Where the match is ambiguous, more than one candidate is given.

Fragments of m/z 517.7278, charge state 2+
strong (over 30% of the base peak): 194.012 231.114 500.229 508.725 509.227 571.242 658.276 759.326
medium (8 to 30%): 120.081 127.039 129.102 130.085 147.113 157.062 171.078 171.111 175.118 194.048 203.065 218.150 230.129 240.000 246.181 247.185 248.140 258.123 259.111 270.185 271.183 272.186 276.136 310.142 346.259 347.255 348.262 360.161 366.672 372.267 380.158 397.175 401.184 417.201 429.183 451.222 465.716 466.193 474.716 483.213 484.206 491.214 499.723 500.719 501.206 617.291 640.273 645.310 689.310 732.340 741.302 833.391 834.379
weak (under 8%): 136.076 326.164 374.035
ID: QFTSSSSM[Dioxidation]K
P(correct): 90%
Other possibilities: none
PTMs: dioxidation on M8
Formula: C41H67N11O18S
Theoretical neutral mass: 1033.4386 Da
Error: +2.3 ppm
Explained intensity: 49%
Neutral mass: 1033.441 Da
Residues whose order the peaks leave open: Q1-F2
Peak assignments: 120.08 Imm-F, 129.10 y_1-18, 130.09 y_1-17, 147.11 y_1, 248.14 a_2, 258.12 b_2-18, 259.11 b_2-17, 276.14 b_2, 310.14 y_2, 360.16 b_3-17, 380.16 y_7^2, 397.18 y_3, 466.19 y_4-18, 484.21 y_4, 508.73 precursor-18^2, 509.23 precursor-18^2 M+1, 571.24 y_5, 640.27 y_6-18, 658.28 y_6, 741.30 y_7-18, 759.33 y_7

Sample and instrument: The sample was obtained from Homo sapiens. Sample details: strain: Caco2; material: cell lysate immunoprecipitate. Digested with trypsin. Measured on Q Exactive HF (HCD).